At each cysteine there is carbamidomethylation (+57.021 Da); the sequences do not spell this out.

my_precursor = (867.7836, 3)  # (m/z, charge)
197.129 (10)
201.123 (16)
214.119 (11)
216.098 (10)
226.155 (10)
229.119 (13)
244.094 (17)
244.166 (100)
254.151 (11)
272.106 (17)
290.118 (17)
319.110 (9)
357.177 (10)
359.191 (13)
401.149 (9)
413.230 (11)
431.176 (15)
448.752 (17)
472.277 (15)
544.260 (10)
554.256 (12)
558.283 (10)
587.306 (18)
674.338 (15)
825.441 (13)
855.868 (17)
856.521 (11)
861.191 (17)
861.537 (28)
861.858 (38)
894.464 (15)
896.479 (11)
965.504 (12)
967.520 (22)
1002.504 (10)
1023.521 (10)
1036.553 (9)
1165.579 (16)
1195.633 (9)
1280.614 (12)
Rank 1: ATLKPEGQAALDQLYSQLSN[Deamidated]LDPK
Match confidence: 90%
Competing matches: none
Mods: deamidation on N20
Calculated mass: 2600.3334 Da
Error: -1.7 ppm
Matched intensity: 58%
Residues the ladder does not order: A1-Q8, L11-D12, Q13-L14, S16-L18, P23-K24
Peak annotations: y2 = 244.166; b10 = 967.520; y5 = 587.306; b9++ = 448.752; DQ internal = 244.094; LS internal = 201.123; y10 = 1165.579; SN[Deamidated]LD internal = 431.176; y4 = 472.277; y6 = 674.338; b8 = 825.441; LD internal = 229.119; y3 = 359.191; PEGQAA internal = 554.256; b9 = 896.479; b8++ = 413.230; y9 = 1002.504; y2-H2O = 226.155; SQ internal = 216.098; LDQ internal = 357.177; b12 = 1195.633

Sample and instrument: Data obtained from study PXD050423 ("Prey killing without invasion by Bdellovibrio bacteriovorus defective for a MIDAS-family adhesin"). Sample conditions: organism: Escherichia coli prey with Bdellovibrio bacteriovorus predator; strain: B. bacteriovorus HD100 Δbd0875 on E. coli S17-1; material: empty bdelloplasts enriched by Percoll gradient; genotype: predator deletion of bd0875 (MIDAS adhesin). The sample was digested using trypsin. The fragmentation method was HCD, and the measurements were made on Q Exactive.